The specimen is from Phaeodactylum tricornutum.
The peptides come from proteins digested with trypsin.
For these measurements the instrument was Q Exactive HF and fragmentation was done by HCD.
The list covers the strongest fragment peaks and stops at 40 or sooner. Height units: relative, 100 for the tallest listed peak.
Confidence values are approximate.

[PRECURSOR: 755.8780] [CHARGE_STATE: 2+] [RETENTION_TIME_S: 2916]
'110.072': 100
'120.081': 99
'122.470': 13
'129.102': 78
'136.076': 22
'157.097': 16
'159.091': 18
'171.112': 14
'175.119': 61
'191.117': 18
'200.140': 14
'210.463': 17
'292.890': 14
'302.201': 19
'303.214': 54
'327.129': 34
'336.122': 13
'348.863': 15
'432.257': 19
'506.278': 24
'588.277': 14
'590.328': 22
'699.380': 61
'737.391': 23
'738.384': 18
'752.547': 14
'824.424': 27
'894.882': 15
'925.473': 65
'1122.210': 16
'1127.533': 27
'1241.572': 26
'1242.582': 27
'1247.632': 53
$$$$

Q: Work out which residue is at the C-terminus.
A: Arginine [R].

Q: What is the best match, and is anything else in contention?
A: LGVNSDTSFSAGSLR
Estimated confidence: firm, 99%

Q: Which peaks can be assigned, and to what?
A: [(120.081, "imm F"), (925.473, "y9"), (175.119, "y1"), (824.424, "y8"), (1127.533, "y11"), (1242.582, "y12+i"), (1241.572, "y12"), (737.391, "y7"), (590.328, "y6"), (432.257, "y4"), (171.112, "b2")]